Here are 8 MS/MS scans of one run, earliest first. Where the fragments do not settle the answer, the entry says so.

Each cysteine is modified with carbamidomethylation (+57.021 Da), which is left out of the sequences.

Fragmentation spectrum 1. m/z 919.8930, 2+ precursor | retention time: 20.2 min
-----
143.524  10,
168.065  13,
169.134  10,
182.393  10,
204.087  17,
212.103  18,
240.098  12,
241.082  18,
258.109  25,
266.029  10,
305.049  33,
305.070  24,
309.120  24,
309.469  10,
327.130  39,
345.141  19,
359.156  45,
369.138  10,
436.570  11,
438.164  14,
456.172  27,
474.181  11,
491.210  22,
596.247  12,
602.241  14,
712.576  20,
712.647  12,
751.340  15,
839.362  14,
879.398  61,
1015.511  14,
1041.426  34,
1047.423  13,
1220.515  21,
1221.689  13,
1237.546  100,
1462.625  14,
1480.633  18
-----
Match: ESQEQPVSDSHQQPNE
Match probability: 85%
Could also be: none close
Assignments:
| m/z | ion |
|---|---|
| 212.10 | internal PN |
| 240.10 | internal QE-H2O |
| 258.11 | internal QE |
| 327.13 | b(3)-H2O+ |
| 345.14 | b(3)+ |
| 359.16 | y(3)+ |
| 456.17 | b(4)-H2O+ |
| 474.18 | b(4)+ |
| 602.24 | b(5)+ |
| 839.36 | y(7)+ |
| 1041.43 | y(9)+ |
| 1220.52 | y(11)-NH3+ |
| 1237.55 | y(11)+ |
| 1462.63 | b(13)-H2O+ |
| 1480.63 | b(13)+ |

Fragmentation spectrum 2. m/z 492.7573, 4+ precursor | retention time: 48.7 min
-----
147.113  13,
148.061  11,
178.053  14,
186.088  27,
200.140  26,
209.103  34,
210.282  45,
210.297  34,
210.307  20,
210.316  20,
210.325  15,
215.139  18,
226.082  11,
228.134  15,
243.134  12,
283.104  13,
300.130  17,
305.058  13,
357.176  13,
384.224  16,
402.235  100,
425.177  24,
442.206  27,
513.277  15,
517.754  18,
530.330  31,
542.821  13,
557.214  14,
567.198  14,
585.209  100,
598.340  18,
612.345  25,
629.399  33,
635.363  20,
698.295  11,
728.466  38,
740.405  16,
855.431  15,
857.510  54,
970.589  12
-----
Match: AHTDCLGQNLEVVKPGTK with an M+1 precursor
Match probability: 99%
Could also be: none close
Assignments:
| m/z | ion |
|---|---|
| 147.11 | y(1)+ |
| 186.09 | internal GQ |
| 200.14 | internal NL-CO |
| 209.10 | b(2)+ |
| 215.14 | internal LE-CO |
| 228.13 | internal NL |
| 243.13 | internal LE |
| 300.13 | internal GQN |
| 357.18 | internal NLE |
| 384.22 | y(4)-H2O+ |
| 402.24 | y(4)+ |
| 425.18 | b(4)+ |
| 530.33 | y(5)+ |
| 542.82 | y(10)++ |
| 557.21 | a(5)+ |
| 567.20 | b(5)-H2O+ |
| 585.21 | b(5)+ |
| 598.34 | y(11)-NH3++ |
| 629.40 | y(6)+ |
| 635.36 | y(12)++ |
| 698.30 | b(6)+ |
| 728.47 | y(7)+ |
| 857.51 | y(8)+ |
| 970.59 | y(9)+ |

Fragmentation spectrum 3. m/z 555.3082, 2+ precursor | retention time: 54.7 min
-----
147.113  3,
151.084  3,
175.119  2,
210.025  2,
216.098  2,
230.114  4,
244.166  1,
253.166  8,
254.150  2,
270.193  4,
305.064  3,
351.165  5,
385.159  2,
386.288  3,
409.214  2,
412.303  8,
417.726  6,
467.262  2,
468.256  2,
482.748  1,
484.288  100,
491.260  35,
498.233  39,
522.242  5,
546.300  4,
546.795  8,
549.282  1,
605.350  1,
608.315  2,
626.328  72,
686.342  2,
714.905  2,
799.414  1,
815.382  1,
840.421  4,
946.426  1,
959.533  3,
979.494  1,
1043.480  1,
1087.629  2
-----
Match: none found

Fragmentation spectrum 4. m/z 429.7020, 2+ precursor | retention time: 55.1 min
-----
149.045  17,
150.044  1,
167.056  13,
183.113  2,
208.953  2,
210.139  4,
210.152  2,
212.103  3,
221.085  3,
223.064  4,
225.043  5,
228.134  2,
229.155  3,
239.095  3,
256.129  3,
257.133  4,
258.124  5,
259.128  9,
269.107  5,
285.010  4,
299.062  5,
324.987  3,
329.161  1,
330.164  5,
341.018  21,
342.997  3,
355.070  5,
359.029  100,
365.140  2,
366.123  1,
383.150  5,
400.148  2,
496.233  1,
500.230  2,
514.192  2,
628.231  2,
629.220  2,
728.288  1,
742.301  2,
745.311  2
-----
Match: LNMHMNV
Match probability: 80%
Could also be: none close
Assignments:
| m/z | ion |
|---|---|
| 228.13 | b(2)+ |
| 496.23 | b(4)+ |
| 500.23 | y(4)+ |
| 728.29 | y(6)-NH3+ |
| 745.31 | y(6)+ |

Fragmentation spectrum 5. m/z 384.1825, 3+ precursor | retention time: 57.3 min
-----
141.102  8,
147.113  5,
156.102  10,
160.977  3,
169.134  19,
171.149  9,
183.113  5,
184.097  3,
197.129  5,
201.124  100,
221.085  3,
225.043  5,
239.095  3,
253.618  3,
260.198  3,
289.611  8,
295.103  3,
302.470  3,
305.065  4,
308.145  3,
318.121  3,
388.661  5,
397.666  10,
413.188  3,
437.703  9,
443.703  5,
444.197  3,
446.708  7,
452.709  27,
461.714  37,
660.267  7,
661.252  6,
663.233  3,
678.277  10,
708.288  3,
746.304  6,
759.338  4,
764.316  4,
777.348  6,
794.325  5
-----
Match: DIPVDSPELK + a calcium ion in place of two protons (+37.947 Da) (site open)
Match probability: 40%
Could also be: none close
Assignments:
| m/z | ion |
|---|---|
| 147.11 | y(1)+ |
| 169.13 | internal PV-CO |
| 197.13 | internal PV |
| 201.12 | a(2)+ |
| 253.62 | y(4)-H2O++ |
| 260.20 | y(2)+ |
| 308.15 | y(8)+++ |
| 413.19 | y(7)++ |
| 452.71 | y(8)-H2O++ |
| 461.71 | y(8)++ |
| 663.23 | internal PVDSPE[Cation:Ca] |
| 708.29 | y(6)-H2O+ |

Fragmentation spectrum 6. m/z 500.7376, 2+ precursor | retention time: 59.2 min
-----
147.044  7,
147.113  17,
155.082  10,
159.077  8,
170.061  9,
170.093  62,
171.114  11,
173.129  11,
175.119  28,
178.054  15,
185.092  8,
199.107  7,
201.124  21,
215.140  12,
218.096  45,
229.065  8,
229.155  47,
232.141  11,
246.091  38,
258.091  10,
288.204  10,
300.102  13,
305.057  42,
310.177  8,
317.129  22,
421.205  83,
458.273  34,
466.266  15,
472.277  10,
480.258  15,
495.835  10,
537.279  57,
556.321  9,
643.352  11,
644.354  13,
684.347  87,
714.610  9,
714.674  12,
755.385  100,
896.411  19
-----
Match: NMAFGGTFR
Match probability: 99%
Could also be: none close
Assignments:
| m/z | ion |
|---|---|
| 159.08 | internal GT |
| 175.12 | y(1)+ |
| 218.10 | a(2)+ |
| 229.07 | b(2)-NH3+ |
| 246.09 | b(2)+ |
| 300.10 | b(3)-NH3+ |
| 317.13 | b(3)+ |
| 480.26 | y(4)+ |
| 537.28 | y(5)+ |
| 684.35 | y(6)+ |
| 755.39 | y(7)+ |

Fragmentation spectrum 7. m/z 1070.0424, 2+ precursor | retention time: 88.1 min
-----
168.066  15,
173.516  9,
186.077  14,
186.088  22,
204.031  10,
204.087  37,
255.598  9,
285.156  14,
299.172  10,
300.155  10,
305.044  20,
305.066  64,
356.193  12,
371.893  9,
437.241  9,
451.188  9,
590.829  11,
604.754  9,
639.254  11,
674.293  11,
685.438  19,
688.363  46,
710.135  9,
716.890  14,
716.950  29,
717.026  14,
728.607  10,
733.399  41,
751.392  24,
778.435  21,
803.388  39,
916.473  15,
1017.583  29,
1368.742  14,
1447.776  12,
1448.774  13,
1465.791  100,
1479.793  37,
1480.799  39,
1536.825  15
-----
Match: GQVASCAPPLEILN[Deamidated]GEINGAK
Match probability: 90%
Could also be: none close
Assignments:
| m/z | ion |
|---|---|
| 186.09 | b(2)+ |
| 285.16 | b(3)+ |
| 299.17 | internal QVA |
| 300.16 | internal GEI |
| 356.19 | b(4)+ |
| 437.24 | internal PPLE |
| 674.29 | b(7)+ |
| 688.36 | y(7)+ |
| 733.40 | y(14)++ |
| 803.39 | y(8)+ |
| 916.47 | y(9)+ |
| 1368.74 | y(13)+ |
| 1447.78 | y(14)-H2O+ |
| 1448.77 | y(14)-NH3+ |
| 1465.79 | y(14)+ |
| 1536.83 | y(15)+ |

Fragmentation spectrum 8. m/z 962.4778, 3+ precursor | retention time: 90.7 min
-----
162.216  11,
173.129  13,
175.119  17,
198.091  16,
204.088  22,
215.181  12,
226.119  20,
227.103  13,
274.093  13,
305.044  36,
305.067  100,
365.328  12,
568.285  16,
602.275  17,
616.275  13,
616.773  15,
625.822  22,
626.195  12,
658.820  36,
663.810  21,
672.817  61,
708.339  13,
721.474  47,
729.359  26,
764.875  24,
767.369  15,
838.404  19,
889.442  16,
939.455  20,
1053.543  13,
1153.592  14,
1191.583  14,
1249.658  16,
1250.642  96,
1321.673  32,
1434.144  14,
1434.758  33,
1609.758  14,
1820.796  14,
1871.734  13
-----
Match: LPRSCAEQ[Deamidated]TMIYLAPTLTASNYLDR
Match probability: 80%
Could also be: LPRSCAEQTMIYLAPTLTASNYLDR with an M+1 precursor [10%]
Either deamidation, or the instrument picked a heavier isotope.
Assignments, assuming the first:
| m/z | ion |
|---|---|
| 175.12 | y(1)+ |
| 568.29 | y(10)-H2O++ |
| 625.82 | y(11)++ |
| 767.37 | y(6)+ |
| 838.40 | y(7)+ |
| 939.46 | y(8)+ |
| 1153.59 | y(10)+ |
| 1250.64 | y(11)+ |
| 1321.67 | y(12)+ |
| 1434.76 | y(13)+ |

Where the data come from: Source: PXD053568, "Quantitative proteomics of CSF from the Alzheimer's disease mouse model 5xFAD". The sample was sourced from Mus musculus. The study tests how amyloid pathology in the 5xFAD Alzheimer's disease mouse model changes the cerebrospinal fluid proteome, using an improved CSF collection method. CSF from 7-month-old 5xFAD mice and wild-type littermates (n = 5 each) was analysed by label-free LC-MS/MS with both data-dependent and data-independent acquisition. Sample conditions: material: cerebrospinal fluid. The peptides come from proteins digested with trypsin. Fragmentation was carried out by HCD, with Q Exactive HF as the instrument.